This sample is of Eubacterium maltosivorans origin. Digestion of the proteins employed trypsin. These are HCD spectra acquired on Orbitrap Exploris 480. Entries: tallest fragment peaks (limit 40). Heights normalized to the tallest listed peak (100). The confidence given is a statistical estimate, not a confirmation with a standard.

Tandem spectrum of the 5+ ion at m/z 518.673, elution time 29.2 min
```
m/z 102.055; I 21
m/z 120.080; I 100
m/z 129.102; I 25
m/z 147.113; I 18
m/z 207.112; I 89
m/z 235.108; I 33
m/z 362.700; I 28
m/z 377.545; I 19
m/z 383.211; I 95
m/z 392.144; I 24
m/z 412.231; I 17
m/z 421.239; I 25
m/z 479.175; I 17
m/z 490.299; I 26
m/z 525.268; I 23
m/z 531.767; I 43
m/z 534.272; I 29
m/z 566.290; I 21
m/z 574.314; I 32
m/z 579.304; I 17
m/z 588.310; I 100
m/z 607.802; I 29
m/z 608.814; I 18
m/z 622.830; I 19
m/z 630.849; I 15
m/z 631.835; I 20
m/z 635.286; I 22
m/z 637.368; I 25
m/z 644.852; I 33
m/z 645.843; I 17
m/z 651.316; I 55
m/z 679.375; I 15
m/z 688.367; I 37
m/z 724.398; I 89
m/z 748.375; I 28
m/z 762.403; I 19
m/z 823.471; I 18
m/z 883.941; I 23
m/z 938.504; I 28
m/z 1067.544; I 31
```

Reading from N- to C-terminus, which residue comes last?
Residue: lysine (K).

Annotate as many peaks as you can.
immonium E (102.055) | immonium F (120.080) | y1-H2O (129.102) | y1 (147.113) | int. SF-CO (207.112) | int. SF (235.108) | y6(2+) (362.700) | int. FED (392.144) | y7(2+) (412.231) | int. SFED (479.175) | y4 (490.299) | y9-H2O(2+) (525.268) | b9(2+) (531.767) | y9(2+) (534.272) | b10-H2O(2+) (579.304) | b10(2+) (588.310) | y10(2+) (607.802) | b5 (635.286) | y5 (637.368) | b11(2+) (644.852) | y11(2+) (651.316) | b12-H2O(2+) (679.375) | b12(2+) (688.367) | y6 (724.398) | b6 (748.375) | y7 (823.471) | b15(2+) (883.941) | y8 (938.504) | y9 (1067.544)

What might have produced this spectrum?
RPDHEIKGEIISFEDVSFNTKK, probability 99%

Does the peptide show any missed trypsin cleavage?
2, located after K7 and K21.